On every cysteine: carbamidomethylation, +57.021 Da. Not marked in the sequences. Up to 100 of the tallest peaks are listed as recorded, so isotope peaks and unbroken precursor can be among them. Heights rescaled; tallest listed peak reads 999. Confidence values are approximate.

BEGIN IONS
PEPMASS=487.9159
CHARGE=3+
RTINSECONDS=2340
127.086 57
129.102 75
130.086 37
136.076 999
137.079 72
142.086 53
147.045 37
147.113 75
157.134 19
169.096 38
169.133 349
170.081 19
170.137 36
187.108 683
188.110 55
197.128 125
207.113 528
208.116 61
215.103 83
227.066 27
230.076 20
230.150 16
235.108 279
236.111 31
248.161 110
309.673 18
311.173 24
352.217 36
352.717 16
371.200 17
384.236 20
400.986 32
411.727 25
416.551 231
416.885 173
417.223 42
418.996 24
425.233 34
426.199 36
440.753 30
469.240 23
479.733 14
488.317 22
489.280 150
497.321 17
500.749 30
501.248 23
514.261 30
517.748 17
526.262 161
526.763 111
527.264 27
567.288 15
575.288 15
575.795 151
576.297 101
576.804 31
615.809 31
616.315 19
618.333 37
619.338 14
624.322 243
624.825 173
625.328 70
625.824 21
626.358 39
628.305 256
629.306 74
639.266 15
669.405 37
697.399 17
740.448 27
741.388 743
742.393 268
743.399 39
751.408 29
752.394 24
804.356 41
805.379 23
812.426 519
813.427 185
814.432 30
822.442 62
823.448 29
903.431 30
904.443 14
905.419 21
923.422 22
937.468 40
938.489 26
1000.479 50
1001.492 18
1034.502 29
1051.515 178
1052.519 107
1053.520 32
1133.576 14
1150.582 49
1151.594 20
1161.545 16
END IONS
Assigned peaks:
* 129.102 = y1-H2O
* 130.086 = y1-NH3
* 147.113 = y1
* 187.108 = a2
* 188.110 = a2 M+1
* 215.103 = b2
* 230.150 = y2-H2O
* 248.161 = y2
* 311.173 = internal PVN
* 411.727 = y7^2
* 416.551 = y11^3
* 416.885 = y11^3 M+1
* 417.223 = y11^3 M+2
* 426.199 = internal PVND
* 469.240 = y8^2
* 517.748 = y9-NH3^2
* 526.262 = y9^2
* 526.763 = y9^2 M+1
* 527.264 = y9^2 M+2
* 567.288 = y10-NH3^2
* 575.795 = y10^2
* 576.297 = y10^2 M+1
* 576.804 = y10^2 M+2
* 615.809 = y11-NH3^2
* 616.315 = y11-NH3^2 M+1
* 624.322 = y11^2
* 624.825 = y11^2 M+1
* 625.328 = y11^2 M+2
* 625.824 = y11^2 M+3
* 751.408 = y6
* 822.442 = y7
* 823.448 = y7 M+1
* 937.468 = y8
* 1051.515 = y9
* 1052.519 = y9 M+1
* 1053.520 = y9 M+2
* 1150.582 = y10
* 1151.594 = y10 M+1
Best candidate: DVPVNDAFRAETK [secure]
Modifications: none
Precursor error: -0.1 ppm
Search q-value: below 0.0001
Order not fixed by the main ion series: D1-V2, F8-E11

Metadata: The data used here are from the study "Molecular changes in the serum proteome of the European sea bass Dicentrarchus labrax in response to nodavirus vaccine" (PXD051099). Biological source: Dicentrarchus labrax. Serum proteins run briefly into SDS-PAGE, excised as a single band, trypsin digested; peptides separated by reverse-phase nanoLC (Vanquish Neo) and analysed label-free on an Orbitrap Exploris 480. Experimental condition: material: blood serum. Protein digestion was performed with trypsin. The measurements were made on Orbitrap Exploris 480.